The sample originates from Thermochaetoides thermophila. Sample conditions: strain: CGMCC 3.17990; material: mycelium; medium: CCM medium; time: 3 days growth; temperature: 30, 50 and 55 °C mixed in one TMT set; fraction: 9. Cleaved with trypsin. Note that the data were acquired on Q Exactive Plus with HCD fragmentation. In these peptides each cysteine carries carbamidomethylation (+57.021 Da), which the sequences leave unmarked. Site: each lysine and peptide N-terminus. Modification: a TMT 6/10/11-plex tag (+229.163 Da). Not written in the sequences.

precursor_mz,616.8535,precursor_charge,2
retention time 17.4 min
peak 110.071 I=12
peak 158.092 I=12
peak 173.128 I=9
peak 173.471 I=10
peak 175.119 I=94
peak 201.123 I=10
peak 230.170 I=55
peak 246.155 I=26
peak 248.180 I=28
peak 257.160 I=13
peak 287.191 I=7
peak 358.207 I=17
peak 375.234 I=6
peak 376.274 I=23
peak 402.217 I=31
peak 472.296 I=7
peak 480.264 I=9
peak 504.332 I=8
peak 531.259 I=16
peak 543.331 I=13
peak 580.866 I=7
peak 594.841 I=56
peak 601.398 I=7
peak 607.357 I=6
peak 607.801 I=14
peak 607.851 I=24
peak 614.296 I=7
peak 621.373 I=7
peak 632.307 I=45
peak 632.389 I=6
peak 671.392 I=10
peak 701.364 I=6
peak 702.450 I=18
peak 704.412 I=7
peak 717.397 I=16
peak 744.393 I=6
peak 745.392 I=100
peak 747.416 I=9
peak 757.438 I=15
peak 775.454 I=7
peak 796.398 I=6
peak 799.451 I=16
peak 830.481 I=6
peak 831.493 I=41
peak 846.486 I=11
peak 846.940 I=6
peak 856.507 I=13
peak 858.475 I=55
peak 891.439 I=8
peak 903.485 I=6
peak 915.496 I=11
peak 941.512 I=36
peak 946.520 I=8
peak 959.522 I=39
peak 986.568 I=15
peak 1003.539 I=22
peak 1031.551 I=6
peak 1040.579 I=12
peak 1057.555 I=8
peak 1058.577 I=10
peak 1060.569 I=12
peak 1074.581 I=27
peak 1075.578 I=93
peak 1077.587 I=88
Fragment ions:
  175.119 y1
  375.234 y3
  601.398 y5
  702.450 y6
  831.493 y7
  946.520 y8
  287.191 b1
  402.217 b2
  531.259 b3
  632.307 b4
  745.392 b5
  858.475 b6
  959.522 b7
  158.092 y1-NH3
  257.160 y2-NH3
  358.207 y3-NH3
  614.296 b4-H2O
  941.512 b7-H2O
  1040.579 b8-H2O
  717.397 a5
  830.481 a6
  607.851 precursor-H2O²⁺
  173.128 int(TV-CO)
  201.123 int(TV)
  230.170 intact tag
First choice: GDETIITVR
P(correct): 0.99
Modified residues: only the fixed ones | Molecular formula: C50[13C]4H94N13[15N]O18 | Bond coverage: 8 of 8 | Observed mass: 1231.692 Da | Order not shown by the fragments: none